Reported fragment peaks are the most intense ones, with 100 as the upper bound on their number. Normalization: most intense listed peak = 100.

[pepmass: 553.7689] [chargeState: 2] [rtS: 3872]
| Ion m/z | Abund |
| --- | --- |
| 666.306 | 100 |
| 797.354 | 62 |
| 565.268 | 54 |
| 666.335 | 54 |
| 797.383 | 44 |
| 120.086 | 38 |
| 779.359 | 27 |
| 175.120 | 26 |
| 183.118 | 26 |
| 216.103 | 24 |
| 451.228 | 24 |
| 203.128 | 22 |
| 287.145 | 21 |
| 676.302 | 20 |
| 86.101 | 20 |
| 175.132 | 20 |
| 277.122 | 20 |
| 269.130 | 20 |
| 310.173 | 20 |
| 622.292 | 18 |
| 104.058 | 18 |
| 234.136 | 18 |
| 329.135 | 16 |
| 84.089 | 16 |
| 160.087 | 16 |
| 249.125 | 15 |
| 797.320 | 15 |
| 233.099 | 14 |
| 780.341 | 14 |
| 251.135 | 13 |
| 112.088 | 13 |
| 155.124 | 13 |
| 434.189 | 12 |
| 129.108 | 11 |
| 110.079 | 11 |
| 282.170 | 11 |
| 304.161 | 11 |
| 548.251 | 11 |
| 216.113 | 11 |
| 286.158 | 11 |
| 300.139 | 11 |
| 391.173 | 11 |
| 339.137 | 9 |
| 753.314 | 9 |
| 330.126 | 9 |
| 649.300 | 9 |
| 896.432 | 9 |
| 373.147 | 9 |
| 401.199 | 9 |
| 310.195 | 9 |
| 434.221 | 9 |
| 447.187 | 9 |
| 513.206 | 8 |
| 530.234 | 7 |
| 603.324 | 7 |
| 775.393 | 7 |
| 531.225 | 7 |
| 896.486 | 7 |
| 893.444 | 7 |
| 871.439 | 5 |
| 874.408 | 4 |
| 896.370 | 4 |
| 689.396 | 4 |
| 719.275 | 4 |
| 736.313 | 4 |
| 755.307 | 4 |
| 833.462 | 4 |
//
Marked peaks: 175.120 y1; 304.161 y2; 451.228 y3; 565.268 y4; 666.335 y5; 797.354 y6; 896.432 y7; 310.173 b3; 286.158 y2-H2O; 287.145 y2-NH3; 434.189 y3-NH3; 548.251 y4-NH3; 649.300 y5-NH3; 779.359 y6-H2O; 780.341 y6-NH3; 183.118 a2; 112.088 Imm-R-NH3
Putative IDs: {"[Gln->pyro-Glu]-QVVMTNFER": "99%"}
Precursor mass error: +0.6 ppm | Bonds covered: 7 of 8 | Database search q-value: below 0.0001 | Observed mass: 1105.523 Da

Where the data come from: Sample conditions: organism: Helicobacter pylori. Digestion enzyme: trypsin.